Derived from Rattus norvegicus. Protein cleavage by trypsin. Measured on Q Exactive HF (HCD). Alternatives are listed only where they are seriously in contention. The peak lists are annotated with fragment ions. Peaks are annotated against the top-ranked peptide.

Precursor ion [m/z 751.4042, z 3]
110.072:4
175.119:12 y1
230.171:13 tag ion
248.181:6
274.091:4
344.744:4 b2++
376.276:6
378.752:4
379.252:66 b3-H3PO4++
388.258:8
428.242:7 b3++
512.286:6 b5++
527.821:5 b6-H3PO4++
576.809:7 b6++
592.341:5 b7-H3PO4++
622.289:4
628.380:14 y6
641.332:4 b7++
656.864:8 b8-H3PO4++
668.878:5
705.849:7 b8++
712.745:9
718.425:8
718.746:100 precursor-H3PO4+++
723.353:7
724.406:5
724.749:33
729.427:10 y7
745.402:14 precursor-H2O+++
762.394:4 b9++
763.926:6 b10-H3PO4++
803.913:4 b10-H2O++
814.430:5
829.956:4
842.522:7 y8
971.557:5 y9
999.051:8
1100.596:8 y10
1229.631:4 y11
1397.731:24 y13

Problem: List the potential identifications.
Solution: (tmt)-TK(tmt)S(ph)PAEEEITPSAVVR [98%]

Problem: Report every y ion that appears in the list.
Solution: y1, y6, y7, y8, y9, y10, y11 and y13.

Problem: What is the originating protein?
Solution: Pleckstrin homology domain containing A6 (Plekha6, A0A8I6AI30), residues 897 to 912.

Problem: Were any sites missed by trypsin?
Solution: No cut occurred after K2, so the count is 1.

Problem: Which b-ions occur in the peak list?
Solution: b2, b3, b5, b6, b7, b8 and b9.